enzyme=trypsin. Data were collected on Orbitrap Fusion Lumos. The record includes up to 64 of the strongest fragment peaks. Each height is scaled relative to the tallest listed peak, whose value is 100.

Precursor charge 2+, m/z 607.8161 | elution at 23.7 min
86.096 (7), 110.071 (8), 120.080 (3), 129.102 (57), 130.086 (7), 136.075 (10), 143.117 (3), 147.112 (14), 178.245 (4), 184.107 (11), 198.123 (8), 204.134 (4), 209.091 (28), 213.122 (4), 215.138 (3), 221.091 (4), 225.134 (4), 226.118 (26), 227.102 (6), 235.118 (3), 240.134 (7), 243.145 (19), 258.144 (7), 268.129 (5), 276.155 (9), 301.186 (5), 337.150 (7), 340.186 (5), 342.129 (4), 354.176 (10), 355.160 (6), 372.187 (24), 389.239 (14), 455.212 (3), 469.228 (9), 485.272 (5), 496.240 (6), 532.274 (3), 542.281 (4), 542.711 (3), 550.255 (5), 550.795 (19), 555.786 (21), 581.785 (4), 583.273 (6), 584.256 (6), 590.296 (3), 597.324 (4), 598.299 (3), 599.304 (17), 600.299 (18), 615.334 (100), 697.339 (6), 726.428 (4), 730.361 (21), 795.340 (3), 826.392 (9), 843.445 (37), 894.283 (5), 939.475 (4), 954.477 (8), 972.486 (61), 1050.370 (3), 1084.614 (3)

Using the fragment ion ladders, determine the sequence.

The precursor at m/z 607.8161, charge 2+, has a neutral mass of 1213.618 Da.

y ladder, read from the C-terminal end, beginning with water plus a proton (19.018):
y1 147.112: +128.094 = K
y2 276.155: +129.043 = E
y3 389.239: +113.084 = L/I
y5 615.334: +226.095 = a gap that may be E + P (this step gives no order)
y6 730.361: +115.027 = D
y7 843.445: +113.084 = L/I
y8 972.486: +129.041 = E
What remains between the final y ion and the whole peptide (MH+)? 242.14 = a gap that may be E + L/I, or K + N (this step gives no order)

We read the b series from the N-terminus, starting from a proton (1.007):
b2 243.145: +242.138 = a gap that may be E + L/I, or K + N (this step gives no order)
b3 372.187: +129.042 = E
b4 485.272: +113.085 = L/I
b5 600.299: +115.027 = D
b7 826.392: +226.093 = a gap that may be E + P (this step gives no order)
b8 939.475: +113.083 = L/I
MH+ - H2O - last b ion: 257.14 = a gap that may be E + K, or R + T (this step gives no order)

Together the steps give (242.138 Da)ELD(226.093 Da)LEK, with each open stretch written as its mass. L stands for leucine or isoleucine, which have the same mass.

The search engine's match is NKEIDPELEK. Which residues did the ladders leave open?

- NK: calculated 242.138, observed 242.138
- PE: calculated 226.095, observed 226.093
The peptide's calculated mass is 1213.619 Da.

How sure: 0.99
Assigned peaks:
ion	m/z
y(1)	147.11
y(2)	276.16
y(3)	389.24
y(5)	615.33
y(6)	730.36
y(7)	843.45
y(8)	972.49
y(9)^2+	550.80
b(2)	243.15
b(3)	372.19
b(4)	485.27
b(5)	600.30
b(7)	826.39
b(8)	939.48
y(1)-H2O	129.10
y(1)-NH3	130.09
y(2)-H2O	258.14
y(5)-H2O	597.32
y(8)-H2O	954.48
y(9)-NH3^2+	542.28
b(2)-H2O	225.13
b(2)-NH3	226.12
b(3)-H2O	354.18
b(3)-NH3	355.16
b(5)-NH3	583.27
precursor-NH3^2+	599.30
internal PE-H2O	209.09
internal PE	227.10
internal PEL	340.19
internal DPE	342.13
internal EIDP	455.21
internal PELE	469.23
L/I immonium	86.10